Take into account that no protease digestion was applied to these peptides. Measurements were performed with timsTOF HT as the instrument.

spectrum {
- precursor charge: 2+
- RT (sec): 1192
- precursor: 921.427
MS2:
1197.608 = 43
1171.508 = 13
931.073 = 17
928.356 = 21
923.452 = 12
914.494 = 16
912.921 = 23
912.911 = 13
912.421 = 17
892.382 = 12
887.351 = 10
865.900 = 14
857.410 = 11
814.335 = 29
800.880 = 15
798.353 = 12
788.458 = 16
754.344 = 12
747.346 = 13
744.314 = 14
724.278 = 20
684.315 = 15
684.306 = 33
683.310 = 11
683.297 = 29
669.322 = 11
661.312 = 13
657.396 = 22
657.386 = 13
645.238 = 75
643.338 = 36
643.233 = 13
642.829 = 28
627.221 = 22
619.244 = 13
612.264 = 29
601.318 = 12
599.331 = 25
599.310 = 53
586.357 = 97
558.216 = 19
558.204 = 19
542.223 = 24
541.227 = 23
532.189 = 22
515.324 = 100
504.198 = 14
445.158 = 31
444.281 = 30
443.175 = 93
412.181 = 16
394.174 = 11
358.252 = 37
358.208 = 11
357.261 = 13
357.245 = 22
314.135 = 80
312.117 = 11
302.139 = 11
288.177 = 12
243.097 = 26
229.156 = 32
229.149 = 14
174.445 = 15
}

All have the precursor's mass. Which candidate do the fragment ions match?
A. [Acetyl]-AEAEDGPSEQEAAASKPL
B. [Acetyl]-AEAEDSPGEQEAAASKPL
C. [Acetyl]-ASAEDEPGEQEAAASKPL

B, which is [Acetyl]-AEAEDSPGEQEAAASKPL.

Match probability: 99%
Annotated peaks:
229.16,y2 +PL
357.25,y3 +K
444.28,y4 +S
515.32,y5 +A
586.36,y6 +A
657.40,y7 +A
914.49,y9 +QE
1197.61,y12 +PGE
599.31,y12++
642.83,y13++ +S
243.10,b2 +[Acetyl]-AE
314.14,b3 +A
443.18,b4 +E
558.20,b5 +D
645.24,b6 +S
928.36,b9 +PGE
627.22,b6-H2O
724.28,b7-H2O
798.35,b16-H2O++
912.42,precursor-H2O++
912.91,precursor-NH3++
358.21,internal-AASK
412.18,internal-PGEQ
445.16,internal-EAED
541.23,internal-PGEQE
612.26,internal-PGEQEA
912.92,precursor-H2O++ M+1